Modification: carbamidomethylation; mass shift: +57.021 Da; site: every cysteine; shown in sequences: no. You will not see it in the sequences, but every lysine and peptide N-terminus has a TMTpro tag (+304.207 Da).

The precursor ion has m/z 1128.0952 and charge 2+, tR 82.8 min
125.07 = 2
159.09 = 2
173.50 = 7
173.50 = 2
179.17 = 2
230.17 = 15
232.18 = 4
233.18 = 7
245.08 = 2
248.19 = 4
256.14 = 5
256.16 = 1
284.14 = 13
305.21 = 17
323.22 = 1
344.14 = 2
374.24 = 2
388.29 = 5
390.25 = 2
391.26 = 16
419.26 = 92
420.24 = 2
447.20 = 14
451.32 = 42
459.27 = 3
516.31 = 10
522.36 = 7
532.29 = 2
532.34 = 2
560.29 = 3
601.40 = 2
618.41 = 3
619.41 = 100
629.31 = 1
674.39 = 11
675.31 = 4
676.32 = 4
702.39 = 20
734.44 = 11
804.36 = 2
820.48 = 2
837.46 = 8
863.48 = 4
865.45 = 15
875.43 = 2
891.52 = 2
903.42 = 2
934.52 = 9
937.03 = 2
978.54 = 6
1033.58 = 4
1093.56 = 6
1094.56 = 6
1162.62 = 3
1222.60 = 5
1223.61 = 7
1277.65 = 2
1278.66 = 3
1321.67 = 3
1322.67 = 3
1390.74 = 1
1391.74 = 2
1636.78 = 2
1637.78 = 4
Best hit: NPWYIDEVAEDPAK (confident)
Modified residues: only the fixed ones
Molecular formula: C91[13C]14H157N19[15N]4O31
Precursor mass error: -0.4 ppm
Share of listed intensity explained: 83%
Backbone bonds with an ion: 13 of 13
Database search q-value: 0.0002
From protein: Ubiquitin carboxyl-terminal hydrolase CYLD (Cyld, Q66H62)
Residues: 370-383
Measured neutral mass: 2254.176 Da
Assignments:
159.09 → imm. W
245.08 → int DE
256.14 → int PW-CO
284.14 → int PW
305.21 → whole tag
344.14 → int DEV
391.26 → a1
419.26 → b1
447.20 → int PWY
451.32 → y1
516.31 → b2
522.36 → y2
560.29 → int PWYI
601.40 → y3-H2O
619.41 → y3
674.39 → a3
675.31 → int PWYID
702.39 → b3
734.44 → y4
804.36 → int PWYIDE
837.46 → a4
863.48 → y5
865.45 → b4
934.52 → y6
978.54 → b5
1033.58 → y7
1093.56 → b6
1094.56 → b6+i
1162.62 → y8
1222.60 → b7
1277.65 → y9
1278.66 → y9+i
1321.67 → b8
1322.67 → b8+i
1390.74 → y10
1391.74 → y10+i
1636.78 → b11

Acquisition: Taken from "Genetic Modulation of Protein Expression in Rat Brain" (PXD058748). The specimen is from Rattus norvegicus. Recorded for this sample: material: whole brain. Cleavage enzyme: trypsin. The peptide ions were fragmented by HCD; the mass spectrometer was Orbitrap Fusion.